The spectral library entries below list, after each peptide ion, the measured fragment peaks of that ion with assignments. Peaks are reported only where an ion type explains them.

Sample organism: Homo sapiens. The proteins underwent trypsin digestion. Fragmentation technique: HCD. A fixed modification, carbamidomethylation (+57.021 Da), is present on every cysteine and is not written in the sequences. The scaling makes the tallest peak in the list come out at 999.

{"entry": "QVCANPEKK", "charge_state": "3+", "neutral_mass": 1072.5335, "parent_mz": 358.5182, "mass_to_charge": [129.102,130.086,133.043,147.113,199.108,200.139,204.080,210.124,227.103,232.075,240.134,242.149,251.155,258.145,275.208,346.118,355.197,370.154,371.138,386.240,388.165,404.250,415.198,423.710,441.190,501.303,555.234,615.345,686.382], "rel": [655,184,404,265,99,193,276,134,203,188,186,102,317,104,381,150,202,458,188,173,119,143,125,134,153,999,122,197,115], "assignment": ["y1-H2O","y1-NH3","immonium C(cam)","y1","internal PE-CO","a2","internal CA-CO","b2-H2O","internal PE","internal CA","internal EK-H2O","y4-H2O^2+","y4^2+","internal EK","y2","internal CAN","internal PEK","b3-H2O","b3-NH3","y3-H2O","b3","y3","y7-NH3^2+","y7^2+","b4-H2O","y4","b5-H2O","y5","y6"]}
Conf.: 99%